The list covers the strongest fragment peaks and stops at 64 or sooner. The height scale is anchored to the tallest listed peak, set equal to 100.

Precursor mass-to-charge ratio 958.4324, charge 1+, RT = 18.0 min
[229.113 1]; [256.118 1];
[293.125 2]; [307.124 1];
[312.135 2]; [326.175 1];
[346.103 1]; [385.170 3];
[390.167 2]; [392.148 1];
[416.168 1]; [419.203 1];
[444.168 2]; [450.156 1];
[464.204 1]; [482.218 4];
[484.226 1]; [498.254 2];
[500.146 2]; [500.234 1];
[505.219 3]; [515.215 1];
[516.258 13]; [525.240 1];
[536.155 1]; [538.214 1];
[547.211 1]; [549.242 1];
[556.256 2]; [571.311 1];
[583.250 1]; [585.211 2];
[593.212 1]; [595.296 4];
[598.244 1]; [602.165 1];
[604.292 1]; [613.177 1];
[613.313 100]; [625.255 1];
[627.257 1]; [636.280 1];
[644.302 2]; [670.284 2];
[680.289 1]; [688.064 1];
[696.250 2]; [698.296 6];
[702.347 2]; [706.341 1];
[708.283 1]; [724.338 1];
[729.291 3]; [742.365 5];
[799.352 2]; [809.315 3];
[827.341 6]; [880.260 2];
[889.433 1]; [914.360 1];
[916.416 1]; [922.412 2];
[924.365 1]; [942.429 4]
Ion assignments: y4 at 419.20; y5 +P at 516.26; y6 +P at 613.31; y7 +E at 742.37; b7 at 698.30; b8 +E at 827.34; y5-18 at 498.25; y6-18 at 595.30; y7-18 at 724.34; b7-18 at 680.29; b8-18 at 809.32; a8 at 799.35; internal PGTE at 385.17; internal PPGTE at 482.22
Best match: SEEPPGTEL
Match probability: 0.99
Modified residues: none; Formula: C40H63N9O18; Calculated monoisotopic mass: 957.4291 Da; Explained intensity: 66%; Protein match: Selenocysteine insertion sequence-binding protein 2 (SECISBP2, Q96T21); Protein's organism: Homo sapiens; Stretches of unproven order: S1-E2, G6-T7

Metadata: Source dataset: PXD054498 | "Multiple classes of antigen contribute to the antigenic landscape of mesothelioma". Material from Homo sapiens was analysed. Recorded for this sample: material: pleural effusion cells; clinical group: epithelioid malignant pleural mesothelioma; extract: HLA class I peptides (W6/32 immunoprecipitation). Note that the peptides were measured with no protease digestion. The experiment used Bruker Daltonics timsTOF series as its mass spectrometer.